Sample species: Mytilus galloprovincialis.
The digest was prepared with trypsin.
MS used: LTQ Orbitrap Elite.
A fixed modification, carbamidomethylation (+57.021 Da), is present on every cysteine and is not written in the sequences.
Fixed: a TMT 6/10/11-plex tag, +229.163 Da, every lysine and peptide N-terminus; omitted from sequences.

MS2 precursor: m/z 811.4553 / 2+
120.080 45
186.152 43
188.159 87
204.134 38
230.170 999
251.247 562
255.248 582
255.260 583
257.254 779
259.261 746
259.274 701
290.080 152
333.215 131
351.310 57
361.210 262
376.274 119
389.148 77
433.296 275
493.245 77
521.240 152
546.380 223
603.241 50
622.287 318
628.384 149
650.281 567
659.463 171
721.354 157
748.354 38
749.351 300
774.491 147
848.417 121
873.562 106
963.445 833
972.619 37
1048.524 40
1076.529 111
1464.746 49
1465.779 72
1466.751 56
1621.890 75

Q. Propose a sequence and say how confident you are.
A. MCEVVDILGK [99%]

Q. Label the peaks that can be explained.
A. whole tag (230.17), a1 (333.22), b1 (361.21), y1 (376.27), int CEV (389.15), y2 (433.30), a2 (493.25), b2 (521.24), y3 (546.38), a3 (622.29), b3 (650.28), y4 (659.46), a4 (721.35), b4 (749.35), y5 (774.49), b5 (848.42), y6 (873.56), b6 (963.45), y7 (972.62), b7 (1076.53)

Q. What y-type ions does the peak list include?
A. y1, y2, y3, y4, y5, y6 and y7.

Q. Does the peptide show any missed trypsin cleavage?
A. There are none.

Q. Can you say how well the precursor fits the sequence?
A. From the calculated m/z, 811.4565, an error of -1.5 ppm follows.

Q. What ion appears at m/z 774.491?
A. m/z 774.491 is due to y5, that is, the last 5 residues (DILGK), charge 1+.